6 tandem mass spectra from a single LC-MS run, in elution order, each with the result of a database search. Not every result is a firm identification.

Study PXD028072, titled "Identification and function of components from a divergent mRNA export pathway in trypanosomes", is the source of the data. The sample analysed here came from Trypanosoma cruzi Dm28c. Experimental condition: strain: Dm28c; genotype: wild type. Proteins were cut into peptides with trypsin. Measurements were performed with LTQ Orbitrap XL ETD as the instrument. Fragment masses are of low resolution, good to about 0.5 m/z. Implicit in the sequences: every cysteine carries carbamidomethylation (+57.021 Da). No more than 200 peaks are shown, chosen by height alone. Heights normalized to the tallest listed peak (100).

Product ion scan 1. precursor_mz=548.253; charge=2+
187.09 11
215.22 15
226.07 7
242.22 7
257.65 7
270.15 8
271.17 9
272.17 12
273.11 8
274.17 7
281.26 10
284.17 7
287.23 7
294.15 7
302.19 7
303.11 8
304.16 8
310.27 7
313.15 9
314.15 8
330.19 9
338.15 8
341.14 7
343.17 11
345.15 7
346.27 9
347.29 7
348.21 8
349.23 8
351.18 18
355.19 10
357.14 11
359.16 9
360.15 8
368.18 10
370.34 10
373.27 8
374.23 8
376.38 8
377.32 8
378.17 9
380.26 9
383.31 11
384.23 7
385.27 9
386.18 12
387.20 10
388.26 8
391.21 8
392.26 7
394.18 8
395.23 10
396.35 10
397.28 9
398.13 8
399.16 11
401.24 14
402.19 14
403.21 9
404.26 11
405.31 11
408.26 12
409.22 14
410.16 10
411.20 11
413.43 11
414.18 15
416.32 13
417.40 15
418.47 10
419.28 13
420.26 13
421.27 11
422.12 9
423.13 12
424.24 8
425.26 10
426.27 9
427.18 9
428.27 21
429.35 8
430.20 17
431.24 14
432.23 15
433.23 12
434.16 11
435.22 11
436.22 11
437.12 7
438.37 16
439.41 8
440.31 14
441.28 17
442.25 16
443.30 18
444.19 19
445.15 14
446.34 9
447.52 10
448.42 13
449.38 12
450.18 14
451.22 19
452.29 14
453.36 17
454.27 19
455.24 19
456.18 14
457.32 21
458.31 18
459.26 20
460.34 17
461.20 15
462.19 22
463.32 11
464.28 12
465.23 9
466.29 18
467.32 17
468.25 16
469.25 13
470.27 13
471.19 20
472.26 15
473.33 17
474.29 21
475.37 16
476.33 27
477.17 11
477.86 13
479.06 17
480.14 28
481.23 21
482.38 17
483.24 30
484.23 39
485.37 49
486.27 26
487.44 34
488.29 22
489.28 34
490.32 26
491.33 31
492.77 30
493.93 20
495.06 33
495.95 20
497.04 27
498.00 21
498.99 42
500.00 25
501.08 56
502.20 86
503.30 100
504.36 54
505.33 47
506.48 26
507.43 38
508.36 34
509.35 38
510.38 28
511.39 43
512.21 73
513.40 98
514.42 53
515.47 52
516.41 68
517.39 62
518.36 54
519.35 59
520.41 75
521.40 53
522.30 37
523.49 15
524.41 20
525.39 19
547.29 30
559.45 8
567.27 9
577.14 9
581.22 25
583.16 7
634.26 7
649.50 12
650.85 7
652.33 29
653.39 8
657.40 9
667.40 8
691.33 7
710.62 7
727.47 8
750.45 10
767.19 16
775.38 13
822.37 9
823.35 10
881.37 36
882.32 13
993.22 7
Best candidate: LTNDATEGM(ox)K (confidence 0.90)
Fragment matches: 294.15 [y2 +M(ox)K], 351.18 [y3 +G], 480.14 [y4 +E], 581.22 [y5 +T], 652.33 [y6 +A], 767.19 [y7 +D], 881.37 [y8 +N], 215.22 [b2 +LT], 444.19 [b4 +ND], 634.26 [y6-H2O], 427.18 [b4-NH3], 727.47 [b7-H2O], 187.09 [a2], 653.39 [y6 isotope], 882.32 [y8 isotope]

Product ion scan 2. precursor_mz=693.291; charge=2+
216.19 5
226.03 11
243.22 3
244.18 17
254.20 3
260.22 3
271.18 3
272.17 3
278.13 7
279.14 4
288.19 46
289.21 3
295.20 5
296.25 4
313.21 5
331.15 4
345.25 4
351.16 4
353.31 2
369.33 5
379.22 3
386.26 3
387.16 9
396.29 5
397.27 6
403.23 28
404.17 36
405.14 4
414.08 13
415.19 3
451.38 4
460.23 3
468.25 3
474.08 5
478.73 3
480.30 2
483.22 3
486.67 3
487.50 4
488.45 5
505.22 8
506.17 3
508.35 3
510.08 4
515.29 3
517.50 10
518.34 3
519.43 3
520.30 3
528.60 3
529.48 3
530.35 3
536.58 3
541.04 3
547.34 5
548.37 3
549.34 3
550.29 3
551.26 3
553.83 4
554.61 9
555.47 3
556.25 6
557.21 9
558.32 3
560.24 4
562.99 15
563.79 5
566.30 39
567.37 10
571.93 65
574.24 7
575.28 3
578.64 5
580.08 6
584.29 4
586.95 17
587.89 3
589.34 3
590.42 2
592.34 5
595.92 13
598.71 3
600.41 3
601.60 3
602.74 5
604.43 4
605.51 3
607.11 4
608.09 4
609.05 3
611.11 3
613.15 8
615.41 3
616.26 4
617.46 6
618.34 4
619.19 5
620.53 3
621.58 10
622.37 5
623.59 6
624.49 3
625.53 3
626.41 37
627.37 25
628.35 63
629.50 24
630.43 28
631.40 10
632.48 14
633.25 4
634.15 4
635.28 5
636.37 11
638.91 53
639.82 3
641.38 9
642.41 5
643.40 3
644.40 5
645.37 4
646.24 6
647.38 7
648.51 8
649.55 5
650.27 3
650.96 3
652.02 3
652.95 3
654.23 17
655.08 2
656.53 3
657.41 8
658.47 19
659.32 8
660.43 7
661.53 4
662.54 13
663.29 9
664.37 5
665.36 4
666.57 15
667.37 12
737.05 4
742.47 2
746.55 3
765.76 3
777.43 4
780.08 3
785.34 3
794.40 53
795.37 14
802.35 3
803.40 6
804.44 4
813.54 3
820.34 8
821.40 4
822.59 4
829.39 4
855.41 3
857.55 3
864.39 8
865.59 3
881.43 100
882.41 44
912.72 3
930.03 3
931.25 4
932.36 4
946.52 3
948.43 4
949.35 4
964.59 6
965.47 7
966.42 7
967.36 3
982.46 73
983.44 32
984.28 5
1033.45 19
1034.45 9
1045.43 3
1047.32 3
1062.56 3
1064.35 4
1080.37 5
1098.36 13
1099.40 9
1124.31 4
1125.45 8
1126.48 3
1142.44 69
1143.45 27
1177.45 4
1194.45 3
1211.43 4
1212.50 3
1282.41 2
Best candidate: NECTSNNYDLR (confidence 0.99)
Fragment matches: 288.19 [y2 +LR], 403.23 [y3 +D], 566.30 [y4 +Y], 794.40 [y6 +NN], 881.43 [y7 +S], 982.46 [y8 +T], 1142.44 [y9 +C], 571.93 [y9^2+], 636.37 [y10^2+ +E], 244.18 [b2 +NE], 404.17 [b3 +C], 505.22 [b4 +T], 820.34 [b7 +SNN], 1098.36 [b9 +YD], 1211.43 [b10 +L], 663.29 [y5-NH3], 864.39 [y7-NH3], 226.03 [b2-H2O], 387.16 [b3-NH3], 574.24 [b5-H2O], 1080.37 [b9-H2O], 1194.45 [b10-NH3], 405.14 [b3 isotope], 506.17 [b4 isotope], 567.37 [y4 isotope], 795.37 [y6 isotope], 821.40 [b7 isotope], 865.59 [y7-NH3 isotope], 882.41 [y7 isotope], 1099.40 [b9 isotope], 1143.45 [y9 isotope], 1212.50 [b10 isotope]

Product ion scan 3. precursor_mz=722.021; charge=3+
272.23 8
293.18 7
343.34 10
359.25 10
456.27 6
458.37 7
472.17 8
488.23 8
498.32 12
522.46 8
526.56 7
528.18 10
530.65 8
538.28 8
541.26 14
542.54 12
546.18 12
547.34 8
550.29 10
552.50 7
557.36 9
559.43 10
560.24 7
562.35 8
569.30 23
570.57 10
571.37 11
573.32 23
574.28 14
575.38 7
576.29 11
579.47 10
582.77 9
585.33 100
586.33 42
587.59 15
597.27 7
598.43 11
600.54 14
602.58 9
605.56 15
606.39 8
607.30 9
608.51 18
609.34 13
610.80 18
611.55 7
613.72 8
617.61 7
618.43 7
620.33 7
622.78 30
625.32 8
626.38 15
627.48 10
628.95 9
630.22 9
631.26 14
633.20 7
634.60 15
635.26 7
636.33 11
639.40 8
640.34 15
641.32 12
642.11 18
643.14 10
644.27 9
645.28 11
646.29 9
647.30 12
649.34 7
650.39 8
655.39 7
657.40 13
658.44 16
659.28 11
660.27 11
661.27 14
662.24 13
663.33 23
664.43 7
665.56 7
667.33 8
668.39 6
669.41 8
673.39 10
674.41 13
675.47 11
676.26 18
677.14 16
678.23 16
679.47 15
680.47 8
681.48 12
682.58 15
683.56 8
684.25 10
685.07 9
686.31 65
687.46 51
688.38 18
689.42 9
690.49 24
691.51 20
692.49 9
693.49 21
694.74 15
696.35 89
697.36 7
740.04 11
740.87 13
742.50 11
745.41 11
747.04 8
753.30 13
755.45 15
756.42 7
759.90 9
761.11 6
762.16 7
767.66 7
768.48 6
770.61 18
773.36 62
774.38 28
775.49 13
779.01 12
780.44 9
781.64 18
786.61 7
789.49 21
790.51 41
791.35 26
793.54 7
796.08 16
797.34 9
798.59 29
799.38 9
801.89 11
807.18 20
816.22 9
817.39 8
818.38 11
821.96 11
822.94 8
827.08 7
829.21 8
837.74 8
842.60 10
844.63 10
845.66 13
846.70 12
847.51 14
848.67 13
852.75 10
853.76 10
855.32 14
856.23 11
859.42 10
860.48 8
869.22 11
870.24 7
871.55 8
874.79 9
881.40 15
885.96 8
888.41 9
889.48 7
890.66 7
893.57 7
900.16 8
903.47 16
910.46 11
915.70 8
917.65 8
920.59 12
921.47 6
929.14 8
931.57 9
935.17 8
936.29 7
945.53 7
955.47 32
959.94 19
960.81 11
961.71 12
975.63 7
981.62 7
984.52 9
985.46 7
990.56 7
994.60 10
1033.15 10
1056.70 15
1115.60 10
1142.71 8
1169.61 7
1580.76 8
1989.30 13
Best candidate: VQDLLGFFANQNMTPESPR (confidence 0.99)
Fragment matches: 272.23 [y2 +PR], 359.25 [y3 +S], 488.23 [y4 +E], 585.33 [y5 +P], 293.18 [y5^2+], 686.31 [y6 +T], 931.57 [y8 +NM], 587.59 [y10^2+ +NQ], 622.78 [y11^2+ +A], 696.35 [y12^2+ +F], 798.59 [y14^2+ +GF], 1033.15 [y18^2+], 456.27 [b4], 569.30 [b5 +L], 626.38 [b6 +G], 773.36 [b7 +F], 920.59 [b8 +F], 674.41 [b12^2+], 740.04 [b13^2+ +M], 790.51 [b14^2+ +T], 903.47 [b16^2+ or b8-NH3], 586.33 [y5 isotope], 774.38 [b7 isotope], 921.47 [b8 isotope]

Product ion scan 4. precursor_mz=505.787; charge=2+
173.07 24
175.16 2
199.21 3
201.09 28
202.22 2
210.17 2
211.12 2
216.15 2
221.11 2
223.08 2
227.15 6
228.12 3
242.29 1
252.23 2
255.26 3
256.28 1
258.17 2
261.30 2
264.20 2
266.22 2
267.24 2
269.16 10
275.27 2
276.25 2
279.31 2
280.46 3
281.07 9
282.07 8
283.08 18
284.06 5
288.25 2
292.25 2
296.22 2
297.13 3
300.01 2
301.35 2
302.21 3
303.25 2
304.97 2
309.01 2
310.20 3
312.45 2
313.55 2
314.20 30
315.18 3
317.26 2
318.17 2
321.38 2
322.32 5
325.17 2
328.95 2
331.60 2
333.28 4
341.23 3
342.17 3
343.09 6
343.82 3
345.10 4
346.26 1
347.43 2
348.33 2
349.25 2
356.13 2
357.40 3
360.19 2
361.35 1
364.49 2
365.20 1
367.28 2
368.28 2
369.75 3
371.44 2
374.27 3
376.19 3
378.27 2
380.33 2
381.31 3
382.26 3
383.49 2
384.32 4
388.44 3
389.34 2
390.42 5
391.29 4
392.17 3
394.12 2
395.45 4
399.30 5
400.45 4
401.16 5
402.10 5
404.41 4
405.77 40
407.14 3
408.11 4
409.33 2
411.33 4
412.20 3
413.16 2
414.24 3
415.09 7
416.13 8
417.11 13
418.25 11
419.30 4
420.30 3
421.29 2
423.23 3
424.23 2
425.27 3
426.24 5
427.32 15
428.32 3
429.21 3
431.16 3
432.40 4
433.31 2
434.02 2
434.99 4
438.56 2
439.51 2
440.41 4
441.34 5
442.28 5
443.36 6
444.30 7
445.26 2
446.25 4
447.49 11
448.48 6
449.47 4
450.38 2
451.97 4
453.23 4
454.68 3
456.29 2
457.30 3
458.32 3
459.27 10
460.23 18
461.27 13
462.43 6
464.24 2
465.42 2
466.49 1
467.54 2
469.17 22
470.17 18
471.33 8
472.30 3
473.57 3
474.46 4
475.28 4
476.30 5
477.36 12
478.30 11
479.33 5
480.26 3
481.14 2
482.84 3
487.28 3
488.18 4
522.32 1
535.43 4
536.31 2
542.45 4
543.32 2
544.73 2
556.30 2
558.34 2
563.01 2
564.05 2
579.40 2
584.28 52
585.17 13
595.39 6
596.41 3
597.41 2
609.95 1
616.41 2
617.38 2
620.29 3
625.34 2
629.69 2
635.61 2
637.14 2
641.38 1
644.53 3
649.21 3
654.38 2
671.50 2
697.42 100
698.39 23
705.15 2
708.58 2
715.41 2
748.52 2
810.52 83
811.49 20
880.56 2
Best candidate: SLIIDFFR (confidence 0.50); SLLIDFFR (confidence 0.50)
These differ only by I and L, which have the same mass.
Fragment matches under the best match: 469.17 [y3 +FFR], 584.28 [y4 +D], 697.42 [y5 +I], 810.52 [y6 +I], 405.77 [y6^2+], 201.09 [b2 +SL], 314.20 [b3 +I], 427.32 [b4 +I], 173.07 [a2], 428.32 [b4 isotope], 585.17 [y4 isotope], 698.39 [y5 isotope], 811.49 [y6 isotope]

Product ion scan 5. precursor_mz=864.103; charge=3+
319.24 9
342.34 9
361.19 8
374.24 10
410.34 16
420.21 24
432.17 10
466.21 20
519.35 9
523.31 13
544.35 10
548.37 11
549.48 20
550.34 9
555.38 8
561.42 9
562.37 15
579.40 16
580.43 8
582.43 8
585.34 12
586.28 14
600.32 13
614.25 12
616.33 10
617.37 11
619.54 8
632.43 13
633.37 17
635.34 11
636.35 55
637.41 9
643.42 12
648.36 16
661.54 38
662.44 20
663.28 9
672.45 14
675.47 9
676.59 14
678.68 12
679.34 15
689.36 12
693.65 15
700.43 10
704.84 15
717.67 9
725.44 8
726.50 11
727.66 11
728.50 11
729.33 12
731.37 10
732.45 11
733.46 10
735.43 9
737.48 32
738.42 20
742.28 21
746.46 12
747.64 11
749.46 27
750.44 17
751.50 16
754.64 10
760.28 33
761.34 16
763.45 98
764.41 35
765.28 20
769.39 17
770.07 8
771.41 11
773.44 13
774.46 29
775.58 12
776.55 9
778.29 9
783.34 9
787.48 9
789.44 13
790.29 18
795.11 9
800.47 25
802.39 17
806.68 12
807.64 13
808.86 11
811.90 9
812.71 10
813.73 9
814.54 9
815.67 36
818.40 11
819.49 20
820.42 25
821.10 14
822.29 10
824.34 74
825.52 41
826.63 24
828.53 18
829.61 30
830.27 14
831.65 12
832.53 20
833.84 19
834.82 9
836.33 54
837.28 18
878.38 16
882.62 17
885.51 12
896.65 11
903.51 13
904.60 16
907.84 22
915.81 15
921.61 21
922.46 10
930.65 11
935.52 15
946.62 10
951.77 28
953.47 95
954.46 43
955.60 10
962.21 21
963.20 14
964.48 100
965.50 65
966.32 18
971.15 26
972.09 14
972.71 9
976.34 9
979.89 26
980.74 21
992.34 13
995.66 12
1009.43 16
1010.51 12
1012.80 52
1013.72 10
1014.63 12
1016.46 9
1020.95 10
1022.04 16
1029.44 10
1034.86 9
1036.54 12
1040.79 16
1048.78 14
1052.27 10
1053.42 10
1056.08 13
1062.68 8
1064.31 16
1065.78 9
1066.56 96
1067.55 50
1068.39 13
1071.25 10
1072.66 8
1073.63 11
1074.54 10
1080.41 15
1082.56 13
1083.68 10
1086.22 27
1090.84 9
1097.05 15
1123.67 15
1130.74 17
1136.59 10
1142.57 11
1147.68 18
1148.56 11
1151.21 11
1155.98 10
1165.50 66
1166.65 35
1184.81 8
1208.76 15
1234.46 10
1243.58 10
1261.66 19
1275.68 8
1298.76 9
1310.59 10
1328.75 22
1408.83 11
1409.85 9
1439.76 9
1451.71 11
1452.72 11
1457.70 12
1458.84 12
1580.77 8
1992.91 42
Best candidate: ASCLSLGAPTAEVVVADLSTVEGTDK (confidence 0.90)
Fragment matches: 420.21 [y4], 648.36 [y6 +VE], 749.46 [y7 +T], 836.33 [y8 +S], 1234.46 [y12], 1036.54 [y21^2+], 1136.59 [y23^2+ +LS], 432.17 [b4], 689.36 [b7 +SLG], 760.28 [b8 +A], 1029.44 [b11 +PTA], 728.50 [b15^2+], 921.61 [b19^2+], 1086.22 [b22^2+ +TVE], 1165.50 [b24^2+ +GT], 614.25 [b6-H2O], 1012.80 [b21-H2O^2+], 750.44 [y7 isotope], 761.34 [b8 isotope], 837.28 [y8 isotope]

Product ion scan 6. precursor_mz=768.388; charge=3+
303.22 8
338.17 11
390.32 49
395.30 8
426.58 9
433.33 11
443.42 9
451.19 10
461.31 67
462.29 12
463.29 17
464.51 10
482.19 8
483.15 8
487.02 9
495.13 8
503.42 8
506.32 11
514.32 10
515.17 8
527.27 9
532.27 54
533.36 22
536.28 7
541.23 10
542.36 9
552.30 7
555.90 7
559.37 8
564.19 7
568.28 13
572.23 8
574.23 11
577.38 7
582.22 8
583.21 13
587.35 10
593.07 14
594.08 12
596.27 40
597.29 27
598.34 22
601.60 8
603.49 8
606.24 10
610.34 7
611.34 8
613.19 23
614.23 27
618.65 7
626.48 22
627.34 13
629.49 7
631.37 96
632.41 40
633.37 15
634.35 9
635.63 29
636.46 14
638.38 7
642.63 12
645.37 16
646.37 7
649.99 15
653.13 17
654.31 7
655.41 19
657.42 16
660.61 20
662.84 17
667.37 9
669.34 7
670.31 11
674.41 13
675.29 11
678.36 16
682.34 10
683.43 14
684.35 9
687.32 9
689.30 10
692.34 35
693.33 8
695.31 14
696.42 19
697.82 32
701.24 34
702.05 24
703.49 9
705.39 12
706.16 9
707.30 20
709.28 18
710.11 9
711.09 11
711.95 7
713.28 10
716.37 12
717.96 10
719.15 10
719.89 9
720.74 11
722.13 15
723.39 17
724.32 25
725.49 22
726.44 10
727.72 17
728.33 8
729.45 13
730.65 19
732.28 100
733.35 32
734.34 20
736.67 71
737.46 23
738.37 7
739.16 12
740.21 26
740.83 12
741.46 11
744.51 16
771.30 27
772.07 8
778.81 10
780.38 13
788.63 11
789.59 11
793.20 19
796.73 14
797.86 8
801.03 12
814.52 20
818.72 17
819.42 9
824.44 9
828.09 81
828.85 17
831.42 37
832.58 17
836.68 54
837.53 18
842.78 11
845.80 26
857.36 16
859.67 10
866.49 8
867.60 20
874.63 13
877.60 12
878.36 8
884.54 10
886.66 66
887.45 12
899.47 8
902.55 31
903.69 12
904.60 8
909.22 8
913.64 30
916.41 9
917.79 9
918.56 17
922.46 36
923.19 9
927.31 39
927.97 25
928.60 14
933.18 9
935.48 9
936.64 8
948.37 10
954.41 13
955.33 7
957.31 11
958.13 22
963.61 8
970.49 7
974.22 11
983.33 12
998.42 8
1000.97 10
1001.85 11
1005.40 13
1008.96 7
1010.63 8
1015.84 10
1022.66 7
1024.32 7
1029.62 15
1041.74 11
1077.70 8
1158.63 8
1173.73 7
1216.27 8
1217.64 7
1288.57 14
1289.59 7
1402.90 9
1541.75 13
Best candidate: ESAYYSSQLTSAIASIVAASQR (confidence 0.99)
Fragment matches: 303.22 [y2 +QR], 390.32 [y3 +S], 461.31 [y4 +A], 532.27 [y5 +A], 631.37 [y6 +V], 744.51 [y7 +I], 831.42 [y8 +S], 902.55 [y9 +A], 1173.73 [y12 +SAI], 587.35 [y12^2+], 927.31 [y18^2+], 451.19 [b4], 614.23 [b5 +Y], 701.24 [b6 +S], 916.41 [b8 +SQ], 1217.64 [b11 +LTS], 1288.57 [b12 +A], 736.67 [b14^2+ +IA], 780.38 [b15^2+ +S], 886.66 [b17^2+ +IV], 922.46 [b18^2+ +A], 1000.97 [b20^2+ +AS], 514.32 [y5-H2O], 884.54 [y9-H2O], 596.27 [b5-H2O], 692.34 [b13-H2O^2+], 828.09 [b16-H2O^2+], 836.68 [b16^2+ or y17-H2O^2+], 462.29 [y4 isotope], 533.36 [y5 isotope], 632.41 [y6 isotope], 832.58 [y8 isotope], 903.69 [y9 isotope], 1289.59 [b12 isotope]